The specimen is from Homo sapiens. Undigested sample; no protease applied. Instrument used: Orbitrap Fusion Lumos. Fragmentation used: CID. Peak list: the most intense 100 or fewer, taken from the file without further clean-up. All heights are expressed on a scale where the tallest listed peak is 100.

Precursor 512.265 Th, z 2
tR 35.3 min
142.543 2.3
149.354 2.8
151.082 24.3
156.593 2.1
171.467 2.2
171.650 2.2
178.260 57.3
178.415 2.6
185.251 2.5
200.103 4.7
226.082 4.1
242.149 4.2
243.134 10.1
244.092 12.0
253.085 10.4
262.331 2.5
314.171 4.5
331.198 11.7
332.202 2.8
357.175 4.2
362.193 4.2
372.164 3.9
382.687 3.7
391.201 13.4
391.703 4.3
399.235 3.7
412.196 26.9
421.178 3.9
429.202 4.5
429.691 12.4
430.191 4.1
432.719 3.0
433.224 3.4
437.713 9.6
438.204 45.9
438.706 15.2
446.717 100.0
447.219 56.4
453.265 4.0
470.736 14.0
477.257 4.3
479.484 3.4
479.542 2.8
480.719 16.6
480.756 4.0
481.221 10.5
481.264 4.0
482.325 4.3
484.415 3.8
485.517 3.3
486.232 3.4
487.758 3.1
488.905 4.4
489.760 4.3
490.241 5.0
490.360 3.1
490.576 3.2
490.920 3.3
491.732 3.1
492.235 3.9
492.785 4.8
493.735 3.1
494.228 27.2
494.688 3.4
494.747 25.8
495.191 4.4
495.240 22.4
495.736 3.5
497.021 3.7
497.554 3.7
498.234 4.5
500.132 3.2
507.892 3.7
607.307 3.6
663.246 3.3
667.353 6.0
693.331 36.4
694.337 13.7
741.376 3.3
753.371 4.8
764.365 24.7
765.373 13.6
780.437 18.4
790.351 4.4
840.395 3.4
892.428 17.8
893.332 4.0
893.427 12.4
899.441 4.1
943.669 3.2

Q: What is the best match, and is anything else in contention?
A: NEIHAQAQL
Chance of being right: 0.99

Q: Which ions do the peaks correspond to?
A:
b8 2+ 446.717
b8 2+ M+1 447.219
b8-NH3 2+ 438.204
b6 693.331
b7 764.365
y7 780.437
b8 892.428
b8-NH3 2+ M+1 438.706
b6 M+1 694.337
b7 M+1 765.373
b8 M+1 893.427
b2 244.092
y3 331.198
y2-NH3 243.134
b8-H2O 2+ 437.713
y6 667.353
internal-AQ 200.103
y3-NH3 314.171
b3 357.175
y2-H2O 242.149
b2-H2O 226.082
b7 2+ 382.687
y3 M+1 332.202

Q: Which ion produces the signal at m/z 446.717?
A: m/z 446.717 is b8 2+: the first 8 residues (NEIHAQAQ), charge 2+.